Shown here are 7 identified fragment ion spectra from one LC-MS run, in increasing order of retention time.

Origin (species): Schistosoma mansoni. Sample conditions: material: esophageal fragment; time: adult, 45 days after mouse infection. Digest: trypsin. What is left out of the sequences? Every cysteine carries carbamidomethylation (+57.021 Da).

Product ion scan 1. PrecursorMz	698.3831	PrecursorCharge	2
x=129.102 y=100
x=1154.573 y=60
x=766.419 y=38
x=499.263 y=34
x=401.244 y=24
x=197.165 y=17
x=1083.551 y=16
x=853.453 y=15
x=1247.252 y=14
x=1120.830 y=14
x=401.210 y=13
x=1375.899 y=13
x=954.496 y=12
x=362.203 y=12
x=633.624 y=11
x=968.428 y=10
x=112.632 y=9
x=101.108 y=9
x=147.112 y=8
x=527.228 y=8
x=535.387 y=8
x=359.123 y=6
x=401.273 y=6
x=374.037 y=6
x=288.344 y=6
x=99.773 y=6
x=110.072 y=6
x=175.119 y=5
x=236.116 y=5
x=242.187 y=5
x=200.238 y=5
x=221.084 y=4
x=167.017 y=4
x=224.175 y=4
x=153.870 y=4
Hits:
  KIAETSPAVHGGTK: 99%
Molecular formula: C60H102N18O20; Precursor mass error: -0.1 ppm; Organism: Schistosoma mansoni
Annotation:
mz,ion
129.102,y1-H2O
1154.573,y12
766.419,y8
499.263,y5
1083.551,y11
853.453,y9
954.496,y10
362.203,y4
101.108,a1
147.112,y1
110.072,H immonium
242.187,b2
224.175,b2-H2O

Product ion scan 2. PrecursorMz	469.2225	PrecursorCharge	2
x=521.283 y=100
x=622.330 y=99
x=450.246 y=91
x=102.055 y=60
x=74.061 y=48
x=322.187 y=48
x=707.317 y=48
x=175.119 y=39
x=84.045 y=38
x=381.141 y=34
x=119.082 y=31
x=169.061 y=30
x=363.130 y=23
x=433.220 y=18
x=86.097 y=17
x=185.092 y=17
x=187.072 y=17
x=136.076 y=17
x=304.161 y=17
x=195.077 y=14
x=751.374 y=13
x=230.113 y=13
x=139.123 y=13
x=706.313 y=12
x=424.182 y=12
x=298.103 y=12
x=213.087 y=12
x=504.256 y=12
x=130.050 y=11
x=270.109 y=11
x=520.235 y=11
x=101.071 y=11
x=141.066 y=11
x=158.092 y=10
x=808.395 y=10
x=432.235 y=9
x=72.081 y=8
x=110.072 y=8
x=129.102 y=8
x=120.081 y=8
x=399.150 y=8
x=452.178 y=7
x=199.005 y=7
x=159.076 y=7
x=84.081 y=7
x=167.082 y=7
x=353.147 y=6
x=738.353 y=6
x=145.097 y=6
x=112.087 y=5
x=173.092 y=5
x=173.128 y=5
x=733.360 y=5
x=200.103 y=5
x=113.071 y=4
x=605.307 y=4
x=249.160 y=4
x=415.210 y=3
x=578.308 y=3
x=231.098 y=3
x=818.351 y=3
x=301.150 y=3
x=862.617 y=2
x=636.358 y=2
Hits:
  EGETAQFR: 99%
Molecular formula: C39H60N12O15; Precursor mass error: +0.4 ppm
Annotation:
mz,ion
521.283,y4
622.330,y5
450.246,y3
102.055,a1
74.061,T immonium
322.187,y2
175.119,y1
84.045,E-H2O immonium
169.061,b2-H2O
433.220,y3-NH3
187.072,b2
751.374,y6
298.103,b3-H2O
213.087,internal ET-H2O
504.256,y4-NH3
101.071,Q immonium
158.092,y1-NH3
808.395,y7
432.235,y3-H2O
120.081,F immonium
399.150,b4-H2O
159.076,a2
145.097,internal TA-CO
112.087,R-NH3 immonium
173.092,internal TA
733.360,y6-H2O
200.103,internal AQ
605.307,y5-NH3
231.098,internal ET
301.150,internal TAQ

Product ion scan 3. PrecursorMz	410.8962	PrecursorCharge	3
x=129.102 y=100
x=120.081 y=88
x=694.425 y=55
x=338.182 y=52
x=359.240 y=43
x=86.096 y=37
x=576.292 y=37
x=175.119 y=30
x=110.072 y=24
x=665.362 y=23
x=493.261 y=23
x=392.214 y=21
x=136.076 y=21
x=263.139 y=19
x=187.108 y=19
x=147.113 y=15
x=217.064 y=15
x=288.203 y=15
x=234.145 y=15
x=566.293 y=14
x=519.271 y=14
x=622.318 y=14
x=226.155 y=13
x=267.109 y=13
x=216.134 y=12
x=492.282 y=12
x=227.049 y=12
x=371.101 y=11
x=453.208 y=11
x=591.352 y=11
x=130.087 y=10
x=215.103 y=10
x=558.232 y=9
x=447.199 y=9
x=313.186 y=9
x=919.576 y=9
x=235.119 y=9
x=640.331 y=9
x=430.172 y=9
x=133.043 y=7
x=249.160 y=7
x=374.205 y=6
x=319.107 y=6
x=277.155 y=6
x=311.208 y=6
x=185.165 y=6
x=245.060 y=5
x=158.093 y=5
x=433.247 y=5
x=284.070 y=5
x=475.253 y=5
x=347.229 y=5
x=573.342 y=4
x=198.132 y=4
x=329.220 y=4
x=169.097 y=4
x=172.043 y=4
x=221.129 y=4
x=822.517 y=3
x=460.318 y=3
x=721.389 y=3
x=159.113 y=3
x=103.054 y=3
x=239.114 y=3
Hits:
  SKLYVFTGTSK: 99%
Molecular formula: C57H91N13O17; Precursor mass error: +1.0 ppm
Annotation:
mz,ion
129.102,y1-H2O
120.081,F immonium
86.096,L/I immonium
493.261,y5
392.214,y4
136.076,Y immonium
147.113,y1
234.145,y2
622.318,y6-H2O
216.134,b2
492.282,b4
591.352,b5
130.087,y1-NH3
640.331,y6
374.205,y4-H2O
311.208,b3-H2O
475.253,b4-NH3
573.342,b5-H2O
329.220,b3
721.389,b6-NH3
Probable second peptide in the scan: VDVPKPHISIK (3+), giving b2 215.103, y3 347.229, y6 694.425, y7 822.517, y8 919.576

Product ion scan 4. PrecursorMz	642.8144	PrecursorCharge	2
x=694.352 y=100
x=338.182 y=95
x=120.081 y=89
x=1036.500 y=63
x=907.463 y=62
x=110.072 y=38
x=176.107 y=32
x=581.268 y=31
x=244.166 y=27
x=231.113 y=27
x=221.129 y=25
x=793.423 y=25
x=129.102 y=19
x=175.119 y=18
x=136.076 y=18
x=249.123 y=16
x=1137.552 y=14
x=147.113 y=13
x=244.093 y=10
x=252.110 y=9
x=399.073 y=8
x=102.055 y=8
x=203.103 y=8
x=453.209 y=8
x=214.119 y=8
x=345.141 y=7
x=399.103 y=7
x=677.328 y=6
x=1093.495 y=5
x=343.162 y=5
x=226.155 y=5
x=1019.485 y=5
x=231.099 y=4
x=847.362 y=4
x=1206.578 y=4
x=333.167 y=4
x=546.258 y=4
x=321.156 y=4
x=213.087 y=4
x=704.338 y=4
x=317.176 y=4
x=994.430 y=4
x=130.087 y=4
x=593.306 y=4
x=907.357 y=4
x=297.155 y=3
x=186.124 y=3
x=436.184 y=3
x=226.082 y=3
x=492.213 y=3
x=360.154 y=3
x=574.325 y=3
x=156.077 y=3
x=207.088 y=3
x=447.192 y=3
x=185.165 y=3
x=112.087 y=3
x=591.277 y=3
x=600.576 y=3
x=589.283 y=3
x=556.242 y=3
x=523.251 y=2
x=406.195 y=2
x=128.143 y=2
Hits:
  FTENVLQDYR: 99%
Molecular formula: C57H85N15O19; Precursor mass error: -0.3 ppm
Annotation:
mz,ion
694.352,y5
338.182,y2
120.081,F immonium
1036.500,y8
907.463,y7
581.268,y4
231.113,b2-H2O
221.129,a2
793.423,y6
175.119,y1
136.076,Y immonium
249.123,b2
1137.552,y9
244.093,internal EN
102.055,E immonium
203.103,internal TE-CO
453.209,y3
214.119,internal NV
345.141,internal TEN
677.328,y5-NH3
343.162,internal ENV
1019.485,y8-NH3
231.099,internal TE
321.156,y2-NH3
213.087,internal TE-H2O
186.124,internal NV-CO
436.184,y3-NH3
226.082,internal EN-H2O
492.213,b4
360.154,b3-H2O
112.087,R-NH3 immonium
591.277,b5

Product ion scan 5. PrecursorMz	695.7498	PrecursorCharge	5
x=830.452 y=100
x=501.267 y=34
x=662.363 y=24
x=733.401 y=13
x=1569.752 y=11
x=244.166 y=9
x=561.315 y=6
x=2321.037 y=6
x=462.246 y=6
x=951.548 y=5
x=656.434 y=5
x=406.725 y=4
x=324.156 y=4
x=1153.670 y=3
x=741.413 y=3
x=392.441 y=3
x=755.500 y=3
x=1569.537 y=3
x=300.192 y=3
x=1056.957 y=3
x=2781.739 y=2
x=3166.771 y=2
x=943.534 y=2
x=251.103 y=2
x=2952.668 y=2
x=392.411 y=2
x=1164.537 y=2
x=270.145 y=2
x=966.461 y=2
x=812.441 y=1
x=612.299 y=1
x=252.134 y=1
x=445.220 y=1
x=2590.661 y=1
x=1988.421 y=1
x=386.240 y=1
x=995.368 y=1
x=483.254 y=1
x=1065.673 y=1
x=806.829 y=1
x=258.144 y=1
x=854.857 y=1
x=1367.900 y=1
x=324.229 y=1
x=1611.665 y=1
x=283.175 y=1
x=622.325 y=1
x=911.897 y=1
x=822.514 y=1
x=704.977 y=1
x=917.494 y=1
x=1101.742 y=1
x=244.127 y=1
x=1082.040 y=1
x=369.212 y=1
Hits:
  SAVKDPHDENAESDKDFPEPLPLIPATVWTR: 90%
Molecular formula: C155H236N40O51; Precursor mass error: +0.7 ppm
Annotation:
mz,ion
830.452,y7
501.267,b5
662.363,y5
733.401,y6
561.315,y4
462.246,y3
406.725,y7-H2O^2
324.156,internal PEP
1153.670,y10
943.534,y8
1164.537,b11
270.145,internal PAT
812.441,y7-H2O
252.134,internal PAT-H2O
445.220,y3-NH3
386.240,b4
483.254,b5-H2O
258.144,b3
324.229,internal LPL
917.494,y16-H2O^2
244.127,internal KD
369.212,b4-NH3

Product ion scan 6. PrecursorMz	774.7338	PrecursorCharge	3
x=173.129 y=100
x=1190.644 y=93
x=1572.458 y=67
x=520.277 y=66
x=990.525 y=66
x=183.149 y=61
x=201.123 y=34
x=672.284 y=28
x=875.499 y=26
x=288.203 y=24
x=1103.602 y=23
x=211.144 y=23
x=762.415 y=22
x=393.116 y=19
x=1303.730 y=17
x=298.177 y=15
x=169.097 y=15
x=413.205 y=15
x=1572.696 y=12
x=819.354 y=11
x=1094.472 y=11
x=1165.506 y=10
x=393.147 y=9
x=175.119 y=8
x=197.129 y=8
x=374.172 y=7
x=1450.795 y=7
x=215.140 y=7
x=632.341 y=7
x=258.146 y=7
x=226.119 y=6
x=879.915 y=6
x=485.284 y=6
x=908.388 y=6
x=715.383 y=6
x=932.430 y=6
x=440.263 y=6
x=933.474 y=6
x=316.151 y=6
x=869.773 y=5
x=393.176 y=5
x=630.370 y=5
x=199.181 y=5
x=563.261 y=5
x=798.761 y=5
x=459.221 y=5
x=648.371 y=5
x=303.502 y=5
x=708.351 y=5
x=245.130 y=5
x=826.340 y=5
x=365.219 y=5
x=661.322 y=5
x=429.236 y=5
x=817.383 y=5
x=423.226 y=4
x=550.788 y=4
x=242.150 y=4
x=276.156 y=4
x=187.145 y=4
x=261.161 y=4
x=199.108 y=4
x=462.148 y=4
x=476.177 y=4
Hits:
  SLPLSDSGDFLSIDINKPFEK: 99%
Molecular formula: C105H164N24O35; Precursor mass error: +0.2 ppm; Organism: Schistosoma mansoni
Annotation:
mz,ion
173.129,a2
1190.644,y10
520.277,y4
990.525,y8
183.149,internal LP-CO
201.123,b2
875.499,y7
1103.602,y9
211.144,internal LP
762.415,y6
1303.730,y11
298.177,b3
413.205,internal PLSD
374.172,internal PFE
1450.795,y12
258.146,y2-H2O
316.151,internal LSD
648.371,y5
245.130,internal PF
429.236,internal LSID
423.226,y3
276.156,y2
261.161,internal FL

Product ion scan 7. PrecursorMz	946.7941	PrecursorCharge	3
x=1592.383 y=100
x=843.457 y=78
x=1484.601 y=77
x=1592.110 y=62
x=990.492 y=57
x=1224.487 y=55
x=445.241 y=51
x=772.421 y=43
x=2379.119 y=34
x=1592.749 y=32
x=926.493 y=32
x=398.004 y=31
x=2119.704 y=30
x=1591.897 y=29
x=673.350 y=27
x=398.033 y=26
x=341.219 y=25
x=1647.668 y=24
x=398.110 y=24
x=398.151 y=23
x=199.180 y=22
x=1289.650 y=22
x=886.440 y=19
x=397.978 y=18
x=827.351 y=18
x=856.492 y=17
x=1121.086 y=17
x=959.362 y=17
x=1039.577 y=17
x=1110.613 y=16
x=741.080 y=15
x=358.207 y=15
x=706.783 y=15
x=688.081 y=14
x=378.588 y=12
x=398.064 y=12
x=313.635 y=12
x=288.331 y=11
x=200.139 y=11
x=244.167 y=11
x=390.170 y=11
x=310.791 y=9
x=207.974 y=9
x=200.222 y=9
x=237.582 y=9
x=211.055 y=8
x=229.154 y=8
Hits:
  LINLDADMFSQMAVDALM[Oxidation]AVEVSGGPK: 90%
Molecular formula: C122H200N30O41S3; Precursor mass error: -1.6 ppm
Annotation:
mz,ion
843.457,y9
990.492,y10
445.241,y5
772.421,y8
926.493,y10-CH4SO
673.350,y7
341.219,b3
199.180,a2
1289.650,y13
886.440,b8
1039.577,y11-CH4SO
1110.613,y12-CH4SO
358.207,y4
244.167,y2